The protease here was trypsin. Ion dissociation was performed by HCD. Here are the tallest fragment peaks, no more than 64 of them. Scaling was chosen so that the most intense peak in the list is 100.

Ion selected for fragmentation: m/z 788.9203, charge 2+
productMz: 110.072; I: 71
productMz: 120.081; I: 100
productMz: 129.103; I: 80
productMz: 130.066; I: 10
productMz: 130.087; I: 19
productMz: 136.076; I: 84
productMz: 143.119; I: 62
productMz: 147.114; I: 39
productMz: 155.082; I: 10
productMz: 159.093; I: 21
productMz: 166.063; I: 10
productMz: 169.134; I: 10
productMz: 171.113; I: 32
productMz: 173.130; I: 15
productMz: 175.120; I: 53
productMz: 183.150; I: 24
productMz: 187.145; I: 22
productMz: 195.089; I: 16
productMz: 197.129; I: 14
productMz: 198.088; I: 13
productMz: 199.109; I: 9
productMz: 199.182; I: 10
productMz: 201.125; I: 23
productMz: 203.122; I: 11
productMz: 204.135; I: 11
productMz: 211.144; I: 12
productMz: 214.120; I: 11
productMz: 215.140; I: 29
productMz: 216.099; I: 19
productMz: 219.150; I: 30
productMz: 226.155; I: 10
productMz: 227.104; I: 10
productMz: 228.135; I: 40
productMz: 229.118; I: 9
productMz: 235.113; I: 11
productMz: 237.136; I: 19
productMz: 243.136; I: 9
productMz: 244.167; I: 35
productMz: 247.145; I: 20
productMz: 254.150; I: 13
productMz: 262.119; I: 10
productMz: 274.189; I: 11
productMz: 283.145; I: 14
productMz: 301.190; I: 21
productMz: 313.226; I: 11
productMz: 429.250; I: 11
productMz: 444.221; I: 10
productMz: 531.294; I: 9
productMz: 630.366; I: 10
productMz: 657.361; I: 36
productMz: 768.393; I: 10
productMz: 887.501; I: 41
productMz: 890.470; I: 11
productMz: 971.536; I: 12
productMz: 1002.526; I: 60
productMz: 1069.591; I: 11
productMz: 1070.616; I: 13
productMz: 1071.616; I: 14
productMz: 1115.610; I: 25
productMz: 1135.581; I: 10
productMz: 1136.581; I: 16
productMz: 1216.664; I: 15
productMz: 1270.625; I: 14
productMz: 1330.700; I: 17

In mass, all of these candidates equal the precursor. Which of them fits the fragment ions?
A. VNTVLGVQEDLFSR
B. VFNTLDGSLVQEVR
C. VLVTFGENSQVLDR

Candidate B.

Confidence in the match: near certain
Peak labels:
immonium F 120.081
y1 175.120
a2 219.150
b2 247.145
y2 274.189
y4 531.294
y5 630.366
y8 887.501
y9 1002.526
y10 1115.610
y11 1216.664
y12 1330.700